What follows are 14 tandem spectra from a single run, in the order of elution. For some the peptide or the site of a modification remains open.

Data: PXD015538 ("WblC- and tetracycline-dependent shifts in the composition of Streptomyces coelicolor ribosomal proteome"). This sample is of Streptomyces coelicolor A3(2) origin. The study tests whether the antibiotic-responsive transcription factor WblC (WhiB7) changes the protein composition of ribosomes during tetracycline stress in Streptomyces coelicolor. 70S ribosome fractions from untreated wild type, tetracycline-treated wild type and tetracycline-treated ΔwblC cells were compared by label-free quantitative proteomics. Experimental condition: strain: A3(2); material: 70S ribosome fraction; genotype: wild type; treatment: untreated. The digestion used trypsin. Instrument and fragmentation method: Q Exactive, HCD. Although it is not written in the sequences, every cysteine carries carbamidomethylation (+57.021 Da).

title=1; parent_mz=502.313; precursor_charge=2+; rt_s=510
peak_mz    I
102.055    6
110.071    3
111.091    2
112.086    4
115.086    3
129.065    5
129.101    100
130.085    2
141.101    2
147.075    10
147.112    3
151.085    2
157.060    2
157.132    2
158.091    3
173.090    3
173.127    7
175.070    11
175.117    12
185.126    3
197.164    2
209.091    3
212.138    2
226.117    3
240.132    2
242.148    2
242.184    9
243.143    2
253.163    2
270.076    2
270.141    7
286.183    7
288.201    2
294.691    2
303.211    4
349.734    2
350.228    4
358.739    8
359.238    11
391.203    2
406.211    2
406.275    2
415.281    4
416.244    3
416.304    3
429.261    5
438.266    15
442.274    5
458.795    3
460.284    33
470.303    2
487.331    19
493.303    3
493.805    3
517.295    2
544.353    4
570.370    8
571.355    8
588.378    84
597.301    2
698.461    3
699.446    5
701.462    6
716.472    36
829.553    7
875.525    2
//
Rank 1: SSLKTAIRK, probability 0.99
PTMs: none
Explained intensity: 73%
Taxon: Streptomyces coelicolor
Explained peaks:
y1 +K 147.11
y2 +R 303.21
y4 +AI 487.33
y5 +T 588.38
y5^2+ 294.69
y6 +K 716.47
y6^2+ 358.74
y7 +L 829.55
y7^2+ 415.28
y8^2+ +S 458.80
b2 +SS 175.07
b4 +LK 416.24
b5 +T 517.30
b8^2+ +AIR 429.26
y1-18 129.10
y1-17 130.09
y2-17 286.18
y4-17 470.30
y5-18 570.37
y5-17 571.36
y6-18 698.46
y6-17 699.45
y6-18^2+ 349.73
y6-17^2+ 350.23
y7-18^2+ 406.28
b2-18 157.06
b3-18 270.14
a2 147.08
parent-18^2+ 493.30
internal AI-28 157.13
internal TA 173.09
internal AI 185.13
internal LK 242.18
internal TAIR 442.27
immonium R-17 112.09
parent-18^2+ iso1 493.81

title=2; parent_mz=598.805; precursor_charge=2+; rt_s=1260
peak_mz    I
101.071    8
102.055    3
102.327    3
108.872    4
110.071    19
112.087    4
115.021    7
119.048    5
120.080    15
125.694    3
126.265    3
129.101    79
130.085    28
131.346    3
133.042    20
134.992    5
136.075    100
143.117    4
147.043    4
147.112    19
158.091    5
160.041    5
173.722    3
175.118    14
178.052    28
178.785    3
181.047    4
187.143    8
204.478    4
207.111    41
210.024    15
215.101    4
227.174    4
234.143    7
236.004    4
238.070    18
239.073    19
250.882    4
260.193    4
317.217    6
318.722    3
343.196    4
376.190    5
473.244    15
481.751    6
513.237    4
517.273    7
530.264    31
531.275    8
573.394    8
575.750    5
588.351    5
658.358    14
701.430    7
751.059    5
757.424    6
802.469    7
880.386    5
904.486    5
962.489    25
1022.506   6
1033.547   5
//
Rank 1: YACTLRDGLK, probability 0.99
PTMs: only the fixed ones
Explained intensity: 53%
Taxon: Streptomyces coelicolor
Explained peaks:
y1 +K 147.11
y2 +L 260.19
y3 +G 317.22
y5 +RD 588.35
y6 +L 701.43
y7 +T 802.47
y8 +C 962.49
y8^2+ 481.75
y9 +A 1033.55
y9^2+ 517.27
b7 880.39
y1-18 129.10
y1-17 130.09
y8-17^2+ 473.24
a2 207.11
immonium R-17 112.09
immonium C(cam) 133.04
immonium Y 136.08

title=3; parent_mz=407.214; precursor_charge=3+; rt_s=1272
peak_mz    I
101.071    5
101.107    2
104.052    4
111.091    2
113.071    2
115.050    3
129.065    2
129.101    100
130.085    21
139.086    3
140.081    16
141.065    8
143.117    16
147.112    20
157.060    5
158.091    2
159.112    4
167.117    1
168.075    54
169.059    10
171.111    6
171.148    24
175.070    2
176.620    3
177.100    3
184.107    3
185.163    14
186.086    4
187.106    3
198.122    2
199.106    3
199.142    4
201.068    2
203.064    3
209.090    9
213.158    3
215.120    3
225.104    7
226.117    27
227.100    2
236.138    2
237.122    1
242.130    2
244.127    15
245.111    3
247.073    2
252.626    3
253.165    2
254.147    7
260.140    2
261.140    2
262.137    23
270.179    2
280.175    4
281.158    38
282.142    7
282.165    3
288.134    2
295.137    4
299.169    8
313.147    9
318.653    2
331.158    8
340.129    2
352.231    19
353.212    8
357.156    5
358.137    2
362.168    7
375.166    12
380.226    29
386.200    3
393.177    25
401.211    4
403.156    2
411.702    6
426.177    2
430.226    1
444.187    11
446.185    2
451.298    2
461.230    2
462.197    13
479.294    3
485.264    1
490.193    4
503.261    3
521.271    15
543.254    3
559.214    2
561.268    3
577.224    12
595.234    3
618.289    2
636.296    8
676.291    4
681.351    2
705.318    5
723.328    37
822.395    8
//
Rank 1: QGLVVSDKMDK, probability 0.99
PTMs: none
Explained intensity: 73%
Taxon: Streptomyces coelicolor
Explained peaks:
y1 +K 147.11
y2 +D 262.14
y3 +M 393.18
y4 +K 521.27
y4^2+ 261.14
y5 +D 636.30
y5^2+ 318.65
y6 +S 723.33
y6^2+ 362.17
y7 +V 822.40
y7^2+ 411.70
y8^2+ +V 461.23
b2 +QG 186.09
b3 +L 299.17
y1-18 129.10
y1-17 130.09
y2-18 244.13
y2-17 245.11
y3-18 375.17
y4-18 503.26
y4-17^2+ 252.63
y5-18 618.29
y6-18 705.32
b2-18 168.08
b2-17 169.06
b3-18 281.16
b3-17 282.14
b4-18 380.23
b5-18 479.29
b7-18 681.35
a1 101.07
a2 158.09
parent-18^3+ 401.21
internal GL-28 143.12
internal VS-28 159.11
internal GL 171.11
internal VV-28 171.15
internal SD-28 175.07
internal LV-28 185.16
internal VS 187.11
internal VV 199.14
internal SD 203.06
internal LV 213.16
internal MD 247.07
internal KM 260.14
internal GLV 270.18
internal SDK-18 313.15
internal SDK 331.16
internal VSDK 430.23
internal SDKM 462.20
internal DKMD 490.19
immonium K 101.11
immonium M 104.05

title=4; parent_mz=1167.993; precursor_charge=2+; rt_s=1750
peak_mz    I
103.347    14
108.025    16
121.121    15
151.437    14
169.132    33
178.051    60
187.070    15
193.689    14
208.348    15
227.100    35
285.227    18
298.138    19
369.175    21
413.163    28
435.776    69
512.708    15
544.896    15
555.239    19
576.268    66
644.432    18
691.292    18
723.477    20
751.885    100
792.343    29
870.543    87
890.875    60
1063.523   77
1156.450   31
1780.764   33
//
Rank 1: GDGEPVPEAAQQCGFTDTGNER, probability 0.60
Explained peaks:
y5 576.27
y6 +D 691.29
y7 +T 792.34
y10 +CGF 1156.45
y16 1780.76
y16^2+ 890.88
b6 555.24
internal PEA 298.14
internal PEAA 369.18

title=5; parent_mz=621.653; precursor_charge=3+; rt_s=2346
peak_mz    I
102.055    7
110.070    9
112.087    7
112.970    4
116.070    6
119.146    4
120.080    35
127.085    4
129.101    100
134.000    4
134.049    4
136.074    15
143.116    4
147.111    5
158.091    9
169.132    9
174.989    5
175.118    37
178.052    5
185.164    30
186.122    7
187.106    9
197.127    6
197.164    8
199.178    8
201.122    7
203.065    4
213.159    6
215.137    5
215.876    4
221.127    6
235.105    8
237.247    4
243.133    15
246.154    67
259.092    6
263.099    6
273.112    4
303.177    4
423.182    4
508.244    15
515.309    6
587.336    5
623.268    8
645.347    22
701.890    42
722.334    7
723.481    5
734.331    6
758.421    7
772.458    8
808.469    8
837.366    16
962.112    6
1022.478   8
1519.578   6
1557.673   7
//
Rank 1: KILEEVEGKDVDFDAR, probability 0.90
PTMs: none
Explained intensity: 33%
Taxon: Streptomyces coelicolor
Explained peaks:
y1 +R 175.12
y2 +A 246.15
y4 +FD 508.24
y5 +D 623.27
y6 +V 722.33
y7 +D 837.37
y9 +GK 1022.48
y1-17 158.09
b3-18^2+ 169.13
immonium E 102.06
immonium R-17 112.09
immonium F 120.08

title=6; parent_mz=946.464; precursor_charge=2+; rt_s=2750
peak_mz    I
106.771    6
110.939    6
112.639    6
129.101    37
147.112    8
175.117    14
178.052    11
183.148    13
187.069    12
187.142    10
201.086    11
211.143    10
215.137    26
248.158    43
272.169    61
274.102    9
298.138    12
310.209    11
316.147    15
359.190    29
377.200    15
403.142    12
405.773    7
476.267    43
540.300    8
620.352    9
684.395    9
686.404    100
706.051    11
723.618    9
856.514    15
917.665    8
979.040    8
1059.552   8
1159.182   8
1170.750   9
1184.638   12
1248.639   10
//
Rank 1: LSDAEGAGSM[+15.9949]TGLPIVETK, probability 0.90
PTMs: oxidation on M10
Explained intensity: 65%
Taxon: Streptomyces coelicolor
Explained peaks:
y1 +K 147.11
y2 +T 248.16
y3 +E 377.20
y4 +V 476.27
y6 +PI 686.40
y8 +GL 856.51
y12 1248.64
b3 +LSD 316.15
y1-18 129.10
y3-18 359.19
y12-64 1184.64
b3-18 298.14
internal LP-28 183.15
internal DA 187.07
internal AE 201.09
internal LP 211.14
internal SDA 274.10
internal PIV 310.21
internal SDAE 403.14
internal PIVET 540.30

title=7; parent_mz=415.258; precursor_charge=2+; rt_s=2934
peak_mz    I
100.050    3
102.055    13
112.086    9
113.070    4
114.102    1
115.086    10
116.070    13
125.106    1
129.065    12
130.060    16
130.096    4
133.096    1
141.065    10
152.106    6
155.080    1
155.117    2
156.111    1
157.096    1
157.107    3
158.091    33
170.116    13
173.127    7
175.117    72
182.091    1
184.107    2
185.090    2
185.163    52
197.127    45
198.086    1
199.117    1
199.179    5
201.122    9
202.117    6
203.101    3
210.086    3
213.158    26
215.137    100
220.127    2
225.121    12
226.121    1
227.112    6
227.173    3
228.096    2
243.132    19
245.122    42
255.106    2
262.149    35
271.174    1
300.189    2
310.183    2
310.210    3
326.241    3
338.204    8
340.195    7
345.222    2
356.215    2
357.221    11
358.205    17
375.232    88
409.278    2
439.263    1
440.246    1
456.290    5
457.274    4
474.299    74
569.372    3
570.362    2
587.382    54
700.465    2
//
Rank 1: ELLVLSR, probability 0.99
PTMs: none
Explained intensity: 78%
Taxon: Streptomyces coelicolor
Explained peaks:
y1 +R 175.12
y2 +S 262.15
y3 +L 375.23
y4 +V 474.30
y5 +L 587.38
y6 +L 700.47
b2 +EL 243.13
b3 +L 356.22
y1-18 157.11
y1-17 158.09
y2-17 245.12
y3-18 357.22
y3-17 358.21
y4-18 456.29
y4-17 457.27
y5-18 569.37
y5-17 570.36
b2-18 225.12
b3-18 338.20
a1 102.06
a2 215.14
internal LS-28 173.13
internal LV-28 185.16
internal LL-28 199.18
internal LS 201.12
internal LV 213.16
internal LL 227.17
internal VLS 300.19
internal LLV 326.24
immonium R-17 112.09

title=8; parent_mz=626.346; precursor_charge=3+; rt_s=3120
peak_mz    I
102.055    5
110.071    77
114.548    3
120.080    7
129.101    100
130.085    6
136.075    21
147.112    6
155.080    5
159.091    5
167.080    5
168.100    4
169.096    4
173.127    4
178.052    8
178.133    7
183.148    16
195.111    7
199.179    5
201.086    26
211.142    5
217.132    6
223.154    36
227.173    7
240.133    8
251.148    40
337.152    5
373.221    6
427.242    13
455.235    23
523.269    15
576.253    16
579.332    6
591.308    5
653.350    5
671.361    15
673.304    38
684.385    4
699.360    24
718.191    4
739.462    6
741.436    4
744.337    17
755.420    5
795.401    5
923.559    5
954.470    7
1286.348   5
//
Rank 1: ILLKGDVPSPIAPPSGCR, probability 0.90
PTMs: only the fixed ones
Explained intensity: 16%
Taxon: Streptomyces coelicolor
Explained peaks:
y5 576.25
y6 +P 673.30
y6^2+ 337.15
y7 +A 744.34
y9 +PI 954.47
b2 +IL 227.17
b7 739.46
b9 +PS 923.56
a2 199.18

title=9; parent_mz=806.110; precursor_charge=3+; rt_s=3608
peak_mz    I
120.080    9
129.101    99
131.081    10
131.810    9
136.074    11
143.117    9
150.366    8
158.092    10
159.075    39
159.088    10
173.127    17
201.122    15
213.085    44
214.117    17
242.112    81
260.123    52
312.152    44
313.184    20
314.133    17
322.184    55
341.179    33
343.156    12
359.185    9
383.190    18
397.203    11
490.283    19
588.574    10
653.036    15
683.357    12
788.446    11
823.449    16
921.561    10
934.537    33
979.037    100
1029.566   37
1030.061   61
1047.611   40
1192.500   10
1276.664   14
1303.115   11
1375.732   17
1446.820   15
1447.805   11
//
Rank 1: TGTVTPDVAKAVNDIKGGKIEFR, probability 0.90
PTMs: none
Explained intensity: 75%
Taxon: Streptomyces coelicolor
Explained peaks:
y2 +FR 322.18
y8 934.54
y9 +I 1047.61
y11 +ND 1276.66
y12 +V 1375.73
y13 +A 1446.82
y15^2+ +AK 823.45
y18^2+ +PDV 979.04
y19^2+ +T 1029.57
b2 +TG 159.08
b3 +T 260.12
b4 +V 359.19
y1-17 158.09
y7-18 788.45
b3-18 242.11
b4-18 341.18
a2 131.08
internal TV-28 173.13
internal TV 201.12
internal PD 213.09
internal VN 214.12
internal PDV 312.15
internal TPD 314.13
internal NDI 343.16
internal PDVA 383.19
immonium F 120.08
y19^2+ iso1 1030.06

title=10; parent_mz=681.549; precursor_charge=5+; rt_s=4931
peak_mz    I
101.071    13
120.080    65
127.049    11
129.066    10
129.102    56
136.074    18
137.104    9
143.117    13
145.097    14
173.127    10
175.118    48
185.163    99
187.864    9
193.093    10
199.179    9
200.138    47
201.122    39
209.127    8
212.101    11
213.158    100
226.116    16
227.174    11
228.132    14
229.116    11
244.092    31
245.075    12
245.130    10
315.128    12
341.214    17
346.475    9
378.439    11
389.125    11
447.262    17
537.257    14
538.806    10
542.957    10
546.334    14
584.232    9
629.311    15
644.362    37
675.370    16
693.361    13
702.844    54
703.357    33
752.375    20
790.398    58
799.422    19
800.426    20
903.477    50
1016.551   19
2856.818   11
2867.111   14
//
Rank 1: VLVFATGDRAEAATAAGADIVGSDELIDEVSKGR, probability 0.90
PTMs: none
Explained intensity: 59%
Taxon: Streptomyces coelicolor
Explained peaks:
y1 +R 175.12
y4 +SKG 447.26
y5 +V 546.33
y6 +E 675.37
y7 +D 790.40
y8 +I 903.48
y9 +L 1016.55
y13^2+ 702.84
y14^2+ +V 752.38
b2 +VL 213.16
a2 185.16
internal AG-28 101.07
internal AG 129.07
internal LI-28 199.18
internal DI-28 201.12
internal LI 227.17
internal DI 229.12
internal GAD 244.09
internal DE 245.08
internal AGAD 315.13
internal GSDE 389.13
immonium F 120.08

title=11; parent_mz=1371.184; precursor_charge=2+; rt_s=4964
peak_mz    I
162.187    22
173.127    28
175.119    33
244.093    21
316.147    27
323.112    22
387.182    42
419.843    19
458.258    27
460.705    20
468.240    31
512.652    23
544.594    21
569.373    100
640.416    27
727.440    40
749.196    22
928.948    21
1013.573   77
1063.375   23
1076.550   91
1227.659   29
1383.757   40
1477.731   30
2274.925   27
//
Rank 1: SLDAVVEDCVNGVGVDVNTASAPLLAR, probability 0.90
PTMs: only the fixed ones
Explained intensity: 55%
Taxon: Streptomyces coelicolor
Explained peaks:
y1 +R 175.12
y5 569.37
y6 +A 640.42
y7 +S 727.44
y10 +NTA 1013.57
y12 +DV 1227.66
y14 +GV 1383.76
b3 +SLD 316.15
b4 +A 387.18
b5-18 468.24
a2 173.13

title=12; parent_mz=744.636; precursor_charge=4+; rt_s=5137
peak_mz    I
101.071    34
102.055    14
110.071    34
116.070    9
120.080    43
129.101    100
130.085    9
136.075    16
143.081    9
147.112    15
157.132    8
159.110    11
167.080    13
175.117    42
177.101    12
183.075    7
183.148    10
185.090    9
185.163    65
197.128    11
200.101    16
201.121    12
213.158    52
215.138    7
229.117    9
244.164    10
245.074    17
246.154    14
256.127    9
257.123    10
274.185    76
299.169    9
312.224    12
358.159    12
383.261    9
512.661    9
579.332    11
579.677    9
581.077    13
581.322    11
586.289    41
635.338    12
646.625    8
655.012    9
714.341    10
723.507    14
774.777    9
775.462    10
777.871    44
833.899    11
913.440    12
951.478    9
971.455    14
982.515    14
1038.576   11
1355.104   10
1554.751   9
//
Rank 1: VLVAQGLLDELAAQPSAAEKEAGHTSDVR, probability 0.90
PTMs: none
Explained intensity: 44%
Taxon: Streptomyces coelicolor
Explained peaks:
y1 +R 175.12
y2 +V 274.19
y6 714.34
y9 +EAG 971.46
y15 1554.75
y15^2+ 777.87
b2 +VL 213.16
b3 +V 312.22
b4 +A 383.26
b10 1038.58
a2 185.16
internal PSA 256.13
internal AQG 257.12
internal VAQ 299.17
internal LDE 358.16
immonium Q 101.07
immonium E 102.06
immonium H 110.07

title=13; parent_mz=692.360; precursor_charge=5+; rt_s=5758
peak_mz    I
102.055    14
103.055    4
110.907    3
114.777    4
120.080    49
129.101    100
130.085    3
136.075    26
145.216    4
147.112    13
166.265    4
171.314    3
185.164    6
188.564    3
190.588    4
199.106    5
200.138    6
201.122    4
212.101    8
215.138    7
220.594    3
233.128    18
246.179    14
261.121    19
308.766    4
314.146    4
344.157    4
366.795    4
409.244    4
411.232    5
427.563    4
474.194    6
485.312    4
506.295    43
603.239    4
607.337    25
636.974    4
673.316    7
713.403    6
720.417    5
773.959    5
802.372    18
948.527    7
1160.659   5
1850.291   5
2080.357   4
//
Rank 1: KAPNFDELESKTEM[+15.9949]FETGVKVIDLLTPYVK, probability 0.90
PTMs: oxidation on M14
Explained intensity: 81%
Taxon: Streptomyces coelicolor
Explained peaks:
y1 +K 147.11
y2 +V 246.18
y3 +Y 409.24
y4 +P 506.30
y5 +T 607.34
y6 +L 720.42
y8 +DL 948.53
b2 +KA 200.14
b4 +PN 411.23
b6 +FD 673.32
b7 +E 802.37
y1-18 129.10
y1-17 130.09
internal TP 199.11
internal PN 212.10
internal LT 215.14
internal PY-28 233.13
internal PY 261.12
internal PNFD 474.19
internal PNFDE 603.24
immonium E 102.06
immonium F 120.08
immonium Y 136.08

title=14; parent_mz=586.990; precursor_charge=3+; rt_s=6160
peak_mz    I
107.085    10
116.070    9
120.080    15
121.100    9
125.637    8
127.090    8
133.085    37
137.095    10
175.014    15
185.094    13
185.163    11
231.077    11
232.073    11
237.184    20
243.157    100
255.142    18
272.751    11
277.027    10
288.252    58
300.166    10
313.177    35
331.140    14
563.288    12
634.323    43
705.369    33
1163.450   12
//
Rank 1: ACVLVGLLDIAAGSFPR, probability 0.90
PTMs: only the fixed ones
Explained intensity: 21%
Taxon: Streptomyces coelicolor
Explained peaks:
y5 563.29
y6 +A 634.32
b2 +AC 232.07
b3 +V 331.14
y2-17 255.14
immonium F 120.08